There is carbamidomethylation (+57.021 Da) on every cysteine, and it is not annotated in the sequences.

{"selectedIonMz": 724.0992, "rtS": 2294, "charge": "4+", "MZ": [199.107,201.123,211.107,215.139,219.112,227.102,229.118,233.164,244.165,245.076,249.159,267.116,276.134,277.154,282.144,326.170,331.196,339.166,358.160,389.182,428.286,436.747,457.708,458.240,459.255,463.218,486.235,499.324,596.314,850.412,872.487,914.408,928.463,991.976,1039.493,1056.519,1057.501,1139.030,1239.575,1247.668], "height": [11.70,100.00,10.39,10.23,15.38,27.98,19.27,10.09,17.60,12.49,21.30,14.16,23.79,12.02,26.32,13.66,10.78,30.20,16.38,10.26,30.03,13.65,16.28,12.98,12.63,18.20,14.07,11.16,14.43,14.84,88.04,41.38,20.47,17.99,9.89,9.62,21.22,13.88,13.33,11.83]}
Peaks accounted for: a2 (201.12), b2-H2O (211.11), b2 (229.12), y2 (244.17), internal LY-CO (249.16), internal FQ (276.13), internal LY (277.15), b3-H2O (282.14), y3 (331.20), b4-H2O (339.17), y5 (459.26), b5-H2O (486.24), y6 (596.31), y9 (928.46), y18^2 (991.98), y10-NH3 (1039.49), y10 (1056.52), y19^2 (1057.50), y20^2 (1139.03)
Proposed peptide: EVAGFLYMTEANHNFLQGFQHGASPK [probable, 90%]
Matched intensity: 50%
Backbone bonds with an ion: 10 of 25
Protein's organism: Coprothermobacter proteolyticus
Stretches of unproven order: E1-V2, A3-L6, T9-L16, G18-Q20, G22-A23, P25-K26

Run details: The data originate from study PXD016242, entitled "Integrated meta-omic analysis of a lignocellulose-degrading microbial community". Sample details: organism: SEM1b microbial consortium (Ruminiclostridium thermocellum, Coprothermobacter proteolyticus, Methanothermobacter thermautotrophicus and others); material: cells from culture; medium: spruce cellulose medium; time: 13 h. Peptides were produced with trypsin as the protease. MS2 spectra: HCD, acquired on Q Exactive.